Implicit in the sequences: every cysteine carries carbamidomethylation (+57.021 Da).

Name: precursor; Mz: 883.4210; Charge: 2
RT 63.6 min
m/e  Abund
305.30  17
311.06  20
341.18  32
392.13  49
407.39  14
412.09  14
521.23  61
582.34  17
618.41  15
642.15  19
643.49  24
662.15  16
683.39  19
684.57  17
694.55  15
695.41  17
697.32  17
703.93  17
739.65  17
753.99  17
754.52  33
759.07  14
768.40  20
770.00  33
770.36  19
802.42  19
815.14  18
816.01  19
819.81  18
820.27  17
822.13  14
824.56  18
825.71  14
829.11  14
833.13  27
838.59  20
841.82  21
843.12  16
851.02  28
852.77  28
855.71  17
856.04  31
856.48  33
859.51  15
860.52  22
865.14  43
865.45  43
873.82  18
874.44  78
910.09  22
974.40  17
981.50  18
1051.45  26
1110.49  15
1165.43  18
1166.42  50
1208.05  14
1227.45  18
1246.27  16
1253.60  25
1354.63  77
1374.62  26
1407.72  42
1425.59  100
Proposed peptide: NLIATSDSGSS[Formyl]AIESGTK, tentative, 50%; or NLIATSDSGS[Formyl]SAIESGTK, doubtful, 25%; or something else, doubtful, 25%
Observed mass: 1764.827 Da
Assignments (best match):
b3 341.18
y4 392.13
b4 412.09
y5 521.23
b6-H2O 582.34
b7-H2O 697.32
y16^2 770.00
b8 802.42
y8 820.27
b9 859.51
p-H2O^2 874.44
y11 1051.45
y12 1166.42
y13 1253.60
y14 1354.63
b14 1374.62
y15 1425.59

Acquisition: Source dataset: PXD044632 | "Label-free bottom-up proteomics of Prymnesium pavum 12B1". Source organism: Prymnesium parvum. Conditions of this sample: strain: 12B1; material: lyophilized cell pellet; extract: tryptic peptides (urea/SDS lysate). Digestion protease: trypsin. Precursors were fragmented using CID; instrument: Orbitrap Fusion. Fragments were measured at unit resolution, so match them within 0.5 m/z.